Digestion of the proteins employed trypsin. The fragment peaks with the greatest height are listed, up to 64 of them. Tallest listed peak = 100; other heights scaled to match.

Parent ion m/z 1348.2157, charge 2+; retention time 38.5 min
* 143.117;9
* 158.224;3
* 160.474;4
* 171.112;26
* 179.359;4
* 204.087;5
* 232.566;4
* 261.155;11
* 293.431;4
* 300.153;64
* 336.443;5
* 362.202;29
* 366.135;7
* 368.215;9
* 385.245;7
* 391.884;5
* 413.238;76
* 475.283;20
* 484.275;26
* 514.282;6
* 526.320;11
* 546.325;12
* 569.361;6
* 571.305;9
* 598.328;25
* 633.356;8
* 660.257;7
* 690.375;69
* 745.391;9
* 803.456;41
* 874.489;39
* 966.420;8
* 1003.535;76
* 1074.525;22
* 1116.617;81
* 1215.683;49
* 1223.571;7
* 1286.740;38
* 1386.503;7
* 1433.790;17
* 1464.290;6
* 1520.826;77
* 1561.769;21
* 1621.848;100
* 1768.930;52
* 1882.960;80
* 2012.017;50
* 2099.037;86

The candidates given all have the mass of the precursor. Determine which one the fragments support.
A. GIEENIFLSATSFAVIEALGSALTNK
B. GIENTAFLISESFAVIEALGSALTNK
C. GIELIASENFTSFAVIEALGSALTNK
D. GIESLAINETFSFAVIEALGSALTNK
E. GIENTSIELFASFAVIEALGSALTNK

C. Matched b and y ions: 17 for A, 16 for B, 23 for C, 19 for D and 16 for E.

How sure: firm, 99%
Matched peaks:
m/z 143.117: a2
m/z 171.112: b2
m/z 261.155: y2
m/z 300.153: b3
m/z 362.202: y3
m/z 413.238: b4
m/z 475.283: y4
m/z 526.320: b5
m/z 546.325: y5
m/z 633.356: y6
m/z 690.375: y7
m/z 803.456: y8
m/z 874.489: y9
m/z 1003.535: y10
m/z 1074.525: b10
m/z 1116.617: y11
m/z 1215.683: y12
m/z 1286.740: y13
m/z 1433.790: y14
m/z 1520.826: y15
m/z 1561.769: b15-H2O
m/z 1621.848: y16
m/z 1768.930: y17
m/z 1882.960: y18
m/z 2012.017: y19
m/z 2099.037: y20